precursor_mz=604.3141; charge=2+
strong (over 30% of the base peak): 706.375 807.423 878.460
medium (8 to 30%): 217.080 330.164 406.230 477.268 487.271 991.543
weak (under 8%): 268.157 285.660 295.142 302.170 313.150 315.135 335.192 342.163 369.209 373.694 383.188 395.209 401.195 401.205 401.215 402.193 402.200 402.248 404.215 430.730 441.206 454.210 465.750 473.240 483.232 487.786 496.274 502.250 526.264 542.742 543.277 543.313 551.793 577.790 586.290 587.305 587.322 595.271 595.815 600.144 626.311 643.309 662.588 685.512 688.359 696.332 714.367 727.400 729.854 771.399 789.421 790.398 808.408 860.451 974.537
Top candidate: SEIATTQAASTK, probability 99%
PTMs: none; Theoretical neutral mass: 1206.6092 Da; Precursor mass error: +3.7 ppm; Matched intensity: 79%; From protein: Plectin (Plec, Q9QXS1); Protein positions: 2757-2768; Measured neutral mass: 1206.614 Da; Stretches of unproven order: S1-E2, T6-Q7, S10-K12
Peak labels:
y9+ 878.460
y8+ 807.423
y7+ 706.375
b3+ 330.164
y5+ 477.268
y10+ 991.543
y10-H2O++ 487.271
y4+ 406.230
b2+ 217.080
y3+ 335.192
y9-H2O+ 860.451
y10++ 496.274
b5+ 502.250
y8++ 404.215
b4+ 401.205
y9-H2O++ 430.730
y7-H2O+ 688.359
y8-H2O++ 395.209
y6-H2O+ 587.322
y8-H2O+ 789.421
b4-H2O+ 383.188
int. ATTQ 402.200
y8-NH3+ 790.398
y11-H2O++ 551.793
a3+ 302.170

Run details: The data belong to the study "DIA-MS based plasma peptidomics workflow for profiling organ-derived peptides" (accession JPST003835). Sample source (organism): Mus musculus. Recorded for this sample: material: muscle; extract: endogenous peptide extract. Digestion enzyme: none used. Instrument used: timsTOF HT.